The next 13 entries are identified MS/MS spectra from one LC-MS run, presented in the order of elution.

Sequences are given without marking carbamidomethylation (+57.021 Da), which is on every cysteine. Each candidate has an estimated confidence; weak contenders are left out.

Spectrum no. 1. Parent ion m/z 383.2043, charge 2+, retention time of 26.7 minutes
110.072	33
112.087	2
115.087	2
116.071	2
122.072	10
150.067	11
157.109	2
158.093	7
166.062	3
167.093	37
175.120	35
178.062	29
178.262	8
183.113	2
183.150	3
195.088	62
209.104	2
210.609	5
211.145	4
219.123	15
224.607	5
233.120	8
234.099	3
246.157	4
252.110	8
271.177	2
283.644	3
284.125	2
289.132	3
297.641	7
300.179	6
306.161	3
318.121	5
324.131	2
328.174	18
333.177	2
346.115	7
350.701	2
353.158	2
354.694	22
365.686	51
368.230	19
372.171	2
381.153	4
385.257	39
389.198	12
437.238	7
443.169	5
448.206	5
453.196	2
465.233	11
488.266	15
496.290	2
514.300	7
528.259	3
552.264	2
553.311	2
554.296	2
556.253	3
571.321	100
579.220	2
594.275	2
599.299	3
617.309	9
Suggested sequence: GHGEPLR
Match confidence: near certain
Explained peaks: 110.072 is immonium H | 112.087 is immonium R-NH3 | 157.109 is y1-H2O | 158.093 is y1-NH3 | 167.093 is a2 | 175.120 is y1 | 183.150 is int. PL-CO | 195.088 is b2 | 211.145 is int. PL | 234.099 is b3-H2O | 252.110 is b3 | 271.177 is y2-NH3 | 284.125 is int. GEP | 324.131 is int. HGE | 353.158 is a4 | 354.694 is y6 2+ | 368.230 is y3-NH3 | 381.153 is b4 | 385.257 is y3 | 496.290 is y4-H2O | 514.300 is y4 | 553.311 is y5-H2O | 554.296 is y5-NH3 | 571.321 is y5
Probable second peptide in the scan: RGNHEVMM[Oxidation]R, 3+, precursor 382.52. Ions: 328.174 is b3 | 453.196 is y3 | 465.233 is b4 | 552.264 is y4 | 594.275 is b5

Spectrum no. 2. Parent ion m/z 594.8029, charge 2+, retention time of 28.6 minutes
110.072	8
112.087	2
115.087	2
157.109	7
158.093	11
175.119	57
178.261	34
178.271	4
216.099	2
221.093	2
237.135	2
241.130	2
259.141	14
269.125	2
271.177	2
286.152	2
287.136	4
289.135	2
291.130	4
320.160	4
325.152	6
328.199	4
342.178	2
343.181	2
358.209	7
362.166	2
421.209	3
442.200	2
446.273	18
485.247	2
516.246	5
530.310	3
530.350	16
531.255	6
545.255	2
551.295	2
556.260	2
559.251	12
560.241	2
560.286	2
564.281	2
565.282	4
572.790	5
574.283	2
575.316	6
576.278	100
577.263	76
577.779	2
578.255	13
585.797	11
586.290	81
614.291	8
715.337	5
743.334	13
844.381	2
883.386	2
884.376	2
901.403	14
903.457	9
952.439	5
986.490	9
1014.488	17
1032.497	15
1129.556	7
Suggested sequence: REAQEETGLR
Match confidence: very likely
Other possibilities: REQAEEASLR, long shot
Different peptides fit this precursor.
Explained peaks under the best match: 112.087 is immonium R-NH3 | 157.109 is y1-H2O | 158.093 is y1-NH3 | 175.119 is y1 | 269.125 is b2-NH3 | 271.177 is y2-NH3 | 286.152 is b2 | 328.199 is y3-NH3 | 442.200 is b8-H2O 2+ | 446.273 is y4 | 485.247 is b4 | 575.316 is y5 | 585.797 is prec-H2O 2+ | 586.290 is prec-NH3 2+ | 614.291 is b5 | 715.337 is a6 | 743.334 is b6 | 844.381 is b7 | 883.386 is b8-H2O | 884.376 is b8-NH3 | 901.403 is b8 | 903.457 is y8 | 986.490 is a9 | 1014.488 is b9 | 1032.497 is y9

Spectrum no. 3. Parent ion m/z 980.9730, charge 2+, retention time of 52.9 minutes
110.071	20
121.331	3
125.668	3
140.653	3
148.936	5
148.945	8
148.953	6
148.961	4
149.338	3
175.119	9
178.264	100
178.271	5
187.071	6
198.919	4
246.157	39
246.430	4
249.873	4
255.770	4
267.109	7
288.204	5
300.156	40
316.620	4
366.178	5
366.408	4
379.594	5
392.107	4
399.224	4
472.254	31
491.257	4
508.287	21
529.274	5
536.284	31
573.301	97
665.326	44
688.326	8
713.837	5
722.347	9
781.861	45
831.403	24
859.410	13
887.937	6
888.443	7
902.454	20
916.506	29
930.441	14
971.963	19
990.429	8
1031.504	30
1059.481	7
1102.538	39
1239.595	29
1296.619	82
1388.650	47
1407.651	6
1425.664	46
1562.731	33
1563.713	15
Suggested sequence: GEIVHEGHAETLDTPEAR
Match confidence: near certain
Explained peaks: 110.071 is immonium H | 175.119 is y1 | 187.071 is b2 | 246.157 is y2 | 267.109 is int. HE | 300.156 is b3 | 366.178 is int. VHE | 399.224 is b4 | 472.254 is y4 | 508.287 is a5 | 536.284 is b5 | 573.301 is y5 | 665.326 is b6 | 688.326 is y6 | 722.347 is b7 | 781.861 is y14 2+ | 831.403 is y15 2+ | 859.410 is b8 | 887.937 is y16 2+ | 888.443 is y16 2+ M+1 | 902.454 is y8 | 930.441 is b9 | 971.963 is prec-H2O 2+ | 1031.504 is y9 | 1059.481 is b10 | 1102.538 is y10 | 1239.595 is y11 | 1296.619 is y12 | 1388.650 is b13 | 1407.651 is y13-H2O | 1425.664 is y13 | 1562.731 is y14

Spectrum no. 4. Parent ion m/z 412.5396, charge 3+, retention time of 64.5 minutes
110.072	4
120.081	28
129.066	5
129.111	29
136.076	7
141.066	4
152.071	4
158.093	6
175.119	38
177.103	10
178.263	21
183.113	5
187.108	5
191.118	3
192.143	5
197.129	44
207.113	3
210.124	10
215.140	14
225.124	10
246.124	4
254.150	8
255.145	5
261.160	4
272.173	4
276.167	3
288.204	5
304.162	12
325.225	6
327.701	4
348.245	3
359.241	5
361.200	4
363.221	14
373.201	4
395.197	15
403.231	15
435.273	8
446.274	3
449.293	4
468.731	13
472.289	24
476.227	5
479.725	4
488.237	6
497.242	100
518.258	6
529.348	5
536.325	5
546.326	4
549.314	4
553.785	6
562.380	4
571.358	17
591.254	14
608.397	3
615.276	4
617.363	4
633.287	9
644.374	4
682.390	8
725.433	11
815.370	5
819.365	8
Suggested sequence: ELGFRDDVER
Match confidence: near certain
Explained peaks: 120.081 is immonium F | 158.093 is y1-NH3 | 175.119 is y1 | 215.140 is a2 | 225.124 is b2-H2O | 304.162 is y2 | 361.200 is int. GFR | 395.197 is y6 2+ | 403.231 is y3 | 468.731 is y7 2+ | 476.227 is int. GFRD | 488.237 is y8-H2O 2+ | 497.242 is y8 2+ | 518.258 is y4 | 553.785 is y9 2+ | 615.276 is y5-H2O | 633.287 is y5 | 815.370 is b7-H2O

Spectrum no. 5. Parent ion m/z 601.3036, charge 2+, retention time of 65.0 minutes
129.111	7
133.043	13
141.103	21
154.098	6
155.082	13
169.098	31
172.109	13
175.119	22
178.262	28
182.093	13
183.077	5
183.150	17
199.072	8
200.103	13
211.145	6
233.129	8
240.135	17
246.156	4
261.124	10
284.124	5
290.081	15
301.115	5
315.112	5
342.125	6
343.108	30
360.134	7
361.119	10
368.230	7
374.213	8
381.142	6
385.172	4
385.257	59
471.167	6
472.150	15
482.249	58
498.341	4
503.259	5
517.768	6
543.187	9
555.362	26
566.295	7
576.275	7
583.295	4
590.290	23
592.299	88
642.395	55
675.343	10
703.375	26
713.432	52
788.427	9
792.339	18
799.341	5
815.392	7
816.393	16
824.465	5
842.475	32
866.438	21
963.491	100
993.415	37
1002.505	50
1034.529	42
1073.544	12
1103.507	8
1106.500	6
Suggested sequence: QACEASGIPLR
Match confidence: near certain
Explained peaks: 133.043 is immonium C(cam) | 172.109 is a2 | 175.119 is y1 | 182.093 is b2-H2O | 183.077 is b2-NH3 | 183.150 is int. IP-CO | 200.103 is b2 | 211.145 is int. IP | 290.081 is int. CE | 342.125 is b3-H2O | 343.108 is b3-NH3 | 360.134 is b3 | 361.119 is int. ACE | 368.230 is y3-NH3 | 385.257 is y3 | 471.167 is b4-H2O | 472.150 is b4-NH3 | 498.341 is y4 | 543.187 is b5-NH3 | 555.362 is y5 | 592.299 is prec-H2O 2+ | 642.395 is y6 | 713.432 is y7 | 799.341 is b8-H2O | 824.465 is y8-H2O | 842.475 is y8 | 1002.505 is y9 | 1073.544 is y10
Probable second peptide in the scan: APAPYLSEAQR, 2+, precursor 601.81. Ions: 169.098 is b2 | 240.135 is b3 | 374.213 is y3 | 503.259 is y4 | 590.290 is y5 | 703.375 is y6 | 866.438 is y7 | 963.491 is y8 | 1034.529 is y9

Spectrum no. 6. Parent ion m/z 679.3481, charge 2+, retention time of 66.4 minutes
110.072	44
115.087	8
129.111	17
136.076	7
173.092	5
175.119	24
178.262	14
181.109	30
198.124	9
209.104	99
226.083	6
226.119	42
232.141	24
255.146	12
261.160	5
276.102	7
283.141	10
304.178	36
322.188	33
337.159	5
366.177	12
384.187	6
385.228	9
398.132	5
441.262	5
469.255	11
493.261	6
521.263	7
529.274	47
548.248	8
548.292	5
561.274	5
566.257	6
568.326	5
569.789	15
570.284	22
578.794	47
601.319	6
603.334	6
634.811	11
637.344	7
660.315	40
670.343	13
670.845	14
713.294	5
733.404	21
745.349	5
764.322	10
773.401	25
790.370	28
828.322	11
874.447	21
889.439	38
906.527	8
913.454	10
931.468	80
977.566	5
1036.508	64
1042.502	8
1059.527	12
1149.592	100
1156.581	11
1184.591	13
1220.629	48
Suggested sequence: HALFVENSVEGR
Match confidence: near certain
Explained peaks: 110.072 is immonium H | 175.119 is y1 | 181.109 is a2 | 209.104 is b2 | 232.141 is y2 | 261.160 is int. LF | 304.178 is b3-H2O | 322.188 is b3 | 441.262 is a4 | 469.255 is b4 | 529.274 is y5-H2O | 568.326 is b5 | 670.343 is prec-H2O 2+ | 670.845 is prec-H2O 2+ M+1 | 790.370 is y7 | 889.439 is y8 | 1036.508 is y9 | 1149.592 is y10 | 1220.629 is y11

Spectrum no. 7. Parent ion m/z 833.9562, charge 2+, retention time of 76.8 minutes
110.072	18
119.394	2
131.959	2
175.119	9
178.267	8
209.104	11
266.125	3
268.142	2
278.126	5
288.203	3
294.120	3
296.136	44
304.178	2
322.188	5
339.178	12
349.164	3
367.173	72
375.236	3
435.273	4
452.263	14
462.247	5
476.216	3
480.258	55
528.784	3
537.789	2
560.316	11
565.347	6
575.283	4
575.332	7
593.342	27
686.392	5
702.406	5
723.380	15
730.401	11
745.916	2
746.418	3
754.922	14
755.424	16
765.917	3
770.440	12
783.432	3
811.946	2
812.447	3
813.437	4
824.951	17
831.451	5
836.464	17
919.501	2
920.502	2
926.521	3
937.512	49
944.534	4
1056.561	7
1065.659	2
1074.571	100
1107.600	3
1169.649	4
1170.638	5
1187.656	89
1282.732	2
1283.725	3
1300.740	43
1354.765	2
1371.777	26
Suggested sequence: TGHAILHTLYGQSLR
Match confidence: near certain
Explained peaks: 110.072 is immonium H | 175.119 is y1 | 209.104 is int. HA | 266.125 is int. GHA | 268.142 is a3 | 278.126 is b3-H2O | 288.203 is y2 | 296.136 is b3 | 322.188 is int. HAI | 339.178 is a4 | 349.164 is b4-H2O | 367.173 is b4 | 375.236 is y3 | 435.273 is int. HAIL | 452.263 is a5 | 462.247 is b5-H2O | 480.258 is b5 | 528.784 is y9-H2O 2+ | 537.789 is y9 2+ | 560.316 is y5 | 565.347 is a6 | 575.332 is b6-H2O | 593.342 is b6 | 686.392 is y12 2+ | 702.406 is a7 | 723.380 is y6 | 730.401 is b7 | 745.916 is y13-H2O 2+ | 746.418 is y13-H2O 2+ M+1 | 754.922 is y13 2+ | 755.424 is y13 2+ M+1 | 783.432 is y14 2+ | 813.437 is b8-H2O | 824.951 is prec-H2O 2+ | 831.451 is b8 | 836.464 is y7 | 919.501 is y8-H2O | 926.521 is b9-H2O | 937.512 is y8 | 944.534 is b9 | 1056.561 is y9-H2O | 1074.571 is y9 | 1107.600 is b10 | 1169.649 is y10-H2O | 1170.638 is y10-NH3 | 1187.656 is y10 | 1282.732 is y11-H2O | 1283.725 is y11-NH3 | 1300.740 is y11 | 1371.777 is y12

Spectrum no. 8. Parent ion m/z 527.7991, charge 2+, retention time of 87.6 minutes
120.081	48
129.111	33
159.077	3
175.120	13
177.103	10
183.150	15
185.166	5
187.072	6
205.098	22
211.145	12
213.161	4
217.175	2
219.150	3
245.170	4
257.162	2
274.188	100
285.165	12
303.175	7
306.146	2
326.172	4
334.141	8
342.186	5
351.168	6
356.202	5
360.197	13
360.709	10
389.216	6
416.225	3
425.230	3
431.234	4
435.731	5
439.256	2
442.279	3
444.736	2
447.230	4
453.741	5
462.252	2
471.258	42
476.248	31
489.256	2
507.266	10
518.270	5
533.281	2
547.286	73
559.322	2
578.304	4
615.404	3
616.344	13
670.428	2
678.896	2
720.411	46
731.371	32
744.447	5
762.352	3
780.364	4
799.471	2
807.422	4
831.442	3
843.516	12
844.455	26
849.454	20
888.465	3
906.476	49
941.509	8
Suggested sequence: LPLDGGEVVR
Match confidence: near certain
Explained peaks: 175.120 is y1 | 183.150 is a2 | 211.145 is b2 | 257.162 is y2-NH3 | 274.188 is y2 | 326.172 is int. PLD | 439.256 is b4 | 462.252 is y9-H2O 2+ | 471.258 is y9 2+ | 559.322 is y5 | 616.344 is y6 | 731.371 is y7 | 844.455 is y8 | 941.509 is y9

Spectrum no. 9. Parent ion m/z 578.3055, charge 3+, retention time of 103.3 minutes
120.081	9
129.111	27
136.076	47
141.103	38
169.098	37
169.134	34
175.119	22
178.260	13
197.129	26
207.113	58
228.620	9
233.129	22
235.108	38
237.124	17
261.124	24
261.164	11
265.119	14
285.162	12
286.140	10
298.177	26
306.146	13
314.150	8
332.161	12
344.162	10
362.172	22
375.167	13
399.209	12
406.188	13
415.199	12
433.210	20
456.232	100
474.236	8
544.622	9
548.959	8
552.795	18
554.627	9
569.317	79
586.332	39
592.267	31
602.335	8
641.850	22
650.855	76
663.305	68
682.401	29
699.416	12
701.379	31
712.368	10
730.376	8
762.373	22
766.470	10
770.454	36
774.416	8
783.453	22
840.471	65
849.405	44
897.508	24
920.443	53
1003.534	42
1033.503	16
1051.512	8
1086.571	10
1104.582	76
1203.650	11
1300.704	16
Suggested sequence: APYTPVTYGTLIGHSR
Match confidence: near certain
Explained peaks: 136.076 is immonium Y | 141.103 is a2 | 169.098 is b2 | 169.134 is int. PV-CO | 175.119 is y1 | 197.129 is int. PV | 228.620 is y4 2+ | 233.129 is int. PY-CO | 237.124 is int. YT-CO | 261.124 is int. PY | 265.119 is int. YT | 285.162 is y5 2+ | 298.177 is int. TPV | 314.150 is b3-H2O | 332.161 is b3 | 344.162 is int. PYT-H2O | 362.172 is int. PYT | 399.209 is y3 | 415.199 is b4-H2O | 433.210 is b4 | 456.232 is y4 | 552.795 is y10 2+ | 554.627 is y15 3+ | 569.317 is y5 | 602.335 is y11 2+ | 641.850 is y12-H2O 2+ | 650.855 is y12 2+ | 682.401 is y6 | 701.379 is y13 2+ | 712.368 is b7-H2O | 730.376 is b7 | 783.453 is y7 | 840.471 is y8 | 1003.534 is y9 | 1033.503 is b10-H2O | 1051.512 is b10 | 1086.571 is y10-H2O | 1104.582 is y10 | 1203.650 is y11 | 1300.704 is y12

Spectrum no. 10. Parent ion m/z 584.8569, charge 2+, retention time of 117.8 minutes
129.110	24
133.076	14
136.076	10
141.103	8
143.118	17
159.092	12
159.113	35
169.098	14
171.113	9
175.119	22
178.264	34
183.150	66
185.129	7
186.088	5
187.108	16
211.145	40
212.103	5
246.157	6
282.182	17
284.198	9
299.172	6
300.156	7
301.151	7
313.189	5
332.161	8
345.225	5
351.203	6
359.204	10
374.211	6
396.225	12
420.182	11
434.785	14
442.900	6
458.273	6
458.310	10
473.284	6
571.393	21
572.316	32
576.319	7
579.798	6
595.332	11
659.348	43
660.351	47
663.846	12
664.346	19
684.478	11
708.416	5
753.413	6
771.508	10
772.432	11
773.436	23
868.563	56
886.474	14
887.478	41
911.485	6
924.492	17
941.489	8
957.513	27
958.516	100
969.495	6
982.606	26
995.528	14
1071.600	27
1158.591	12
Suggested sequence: SVNPSILIVAR
Match confidence: near certain
Explained peaks: 159.113 is a2 | 169.098 is b2-H2O | 175.119 is y1 | 187.108 is b2 | 246.157 is y2 | 301.151 is b3 | 345.225 is y3 | 434.785 is y8 2+ | 458.310 is y4 | 571.393 is y5 | 684.478 is y6 | 771.508 is y7 | 868.563 is y8 | 982.606 is y9
Probable second peptide in the scan: GLLAAPAYASEIHVSPR, 3+, precursor 584.65. Ions: 171.113 is b2 | 284.198 is b3 | 359.204 is y3 | 458.273 is y4 | 595.332 is y5 | 708.416 is y6 | 924.492 is y8 | 995.528 is y9 | 1158.591 is y10

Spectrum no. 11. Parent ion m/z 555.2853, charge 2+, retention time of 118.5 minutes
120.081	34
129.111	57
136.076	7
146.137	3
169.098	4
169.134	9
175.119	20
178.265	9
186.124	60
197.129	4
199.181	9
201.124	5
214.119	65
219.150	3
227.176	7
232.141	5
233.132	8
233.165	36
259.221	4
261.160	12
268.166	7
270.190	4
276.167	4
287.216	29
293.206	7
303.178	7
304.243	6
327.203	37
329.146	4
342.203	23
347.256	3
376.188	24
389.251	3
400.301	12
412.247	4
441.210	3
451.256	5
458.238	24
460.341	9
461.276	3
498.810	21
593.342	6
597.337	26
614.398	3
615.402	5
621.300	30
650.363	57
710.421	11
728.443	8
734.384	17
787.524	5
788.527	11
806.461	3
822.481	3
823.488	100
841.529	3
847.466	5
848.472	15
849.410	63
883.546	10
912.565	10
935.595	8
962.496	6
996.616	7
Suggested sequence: FLDIYPADR
Match confidence: near certain
Explained peaks: 120.081 is immonium F | 136.076 is immonium Y | 175.119 is y1 | 233.165 is a2 | 261.160 is b2 | 342.203 is int. LDI | 376.188 is b3 | 441.210 is y4-NH3 | 458.238 is y4 | 621.300 is y5 | 734.384 is y6 | 849.410 is y7 | 962.496 is y8

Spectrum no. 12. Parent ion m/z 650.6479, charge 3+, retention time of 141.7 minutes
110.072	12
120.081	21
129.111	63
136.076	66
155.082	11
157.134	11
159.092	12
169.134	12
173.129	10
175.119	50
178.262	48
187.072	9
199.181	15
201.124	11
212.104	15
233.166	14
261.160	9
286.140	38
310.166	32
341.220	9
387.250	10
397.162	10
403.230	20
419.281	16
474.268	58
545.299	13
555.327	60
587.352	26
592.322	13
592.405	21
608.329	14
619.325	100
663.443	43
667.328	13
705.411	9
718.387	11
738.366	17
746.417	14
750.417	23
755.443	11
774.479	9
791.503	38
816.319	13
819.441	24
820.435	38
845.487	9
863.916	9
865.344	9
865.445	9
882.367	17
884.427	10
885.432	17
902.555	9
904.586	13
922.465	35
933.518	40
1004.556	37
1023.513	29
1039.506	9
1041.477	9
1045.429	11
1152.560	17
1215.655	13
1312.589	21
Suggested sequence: ADVVGPVCETGDYLALDR
Match confidence: near certain
Explained peaks: 136.076 is immonium Y | 175.119 is y1 | 187.072 is b2 | 286.140 is b3 | 403.230 is y3 | 474.268 is y4 | 587.352 is y5 | 750.417 is y6 | 865.445 is y7 | 922.465 is y8 | 1023.513 is y9 | 1152.560 is y10 | 1312.589 is y11
Probable second peptide in the scan: NNIHIIDLAQTVPM[Oxidation]LSR, 3+, precursor 651.02. Ions: 592.322 is b5 | 619.325 is y5 | 705.411 is b6 | 819.441 is y7 | 820.435 is b7 | 933.518 is b8 | 1004.556 is b9

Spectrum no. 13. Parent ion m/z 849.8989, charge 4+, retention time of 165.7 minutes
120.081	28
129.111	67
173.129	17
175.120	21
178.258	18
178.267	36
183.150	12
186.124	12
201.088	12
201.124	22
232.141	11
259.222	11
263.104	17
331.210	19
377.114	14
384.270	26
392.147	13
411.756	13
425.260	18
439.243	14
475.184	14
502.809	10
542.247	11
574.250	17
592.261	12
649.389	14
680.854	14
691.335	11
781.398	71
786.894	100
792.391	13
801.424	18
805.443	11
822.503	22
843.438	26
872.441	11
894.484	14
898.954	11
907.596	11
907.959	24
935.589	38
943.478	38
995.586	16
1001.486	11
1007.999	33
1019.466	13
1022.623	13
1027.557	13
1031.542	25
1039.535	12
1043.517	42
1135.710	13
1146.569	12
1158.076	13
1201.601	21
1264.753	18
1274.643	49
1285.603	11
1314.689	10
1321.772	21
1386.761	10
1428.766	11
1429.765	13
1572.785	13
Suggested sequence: FDETVVMTCDLAEAELPDTLDHLPTHDVGR
Match confidence: near certain
Explained peaks: 120.081 is immonium F | 173.129 is int. TV-CO | 175.120 is y1 | 201.088 is int. AE | 201.124 is int. TV | 232.141 is y2 | 263.104 is b2 | 331.210 is y3 | 377.114 is int. TCD | 392.147 is b3 | 475.184 is b4-H2O | 542.247 is int. PDTLD | 574.250 is b5-H2O | 592.261 is b5 | 680.854 is y12 2+ | 691.335 is b6 | 781.398 is y7 | 786.894 is y14 2+ | 843.438 is y15 2+ | 894.484 is y8 | 898.954 is y16-H2O 2+ | 907.959 is y16 2+ | 943.478 is y17 2+ | 1007.999 is y18 2+ | 1031.542 is y9 | 1043.517 is y19 2+ | 1146.569 is y10 | 1572.785 is y14

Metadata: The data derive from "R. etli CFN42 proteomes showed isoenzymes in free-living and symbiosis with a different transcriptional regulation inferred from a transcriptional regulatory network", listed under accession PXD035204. Organism: Rhizobium etli CFN 42. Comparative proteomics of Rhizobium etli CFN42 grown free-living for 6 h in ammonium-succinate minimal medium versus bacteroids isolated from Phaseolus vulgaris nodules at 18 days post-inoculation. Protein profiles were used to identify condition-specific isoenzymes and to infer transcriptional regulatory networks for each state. Cells lysed in urea/CHAPS, reduced, alkylated with IAA, ethanol-precipitated, lysines chemically acetylated, trypsin-digested, SDC removed; nano-LC-MS/MS on Orbitrap, MaxQuant label-free identification. The enzyme used for digestion was trypsin. Spectra from LTQ, fragmentation method HCD.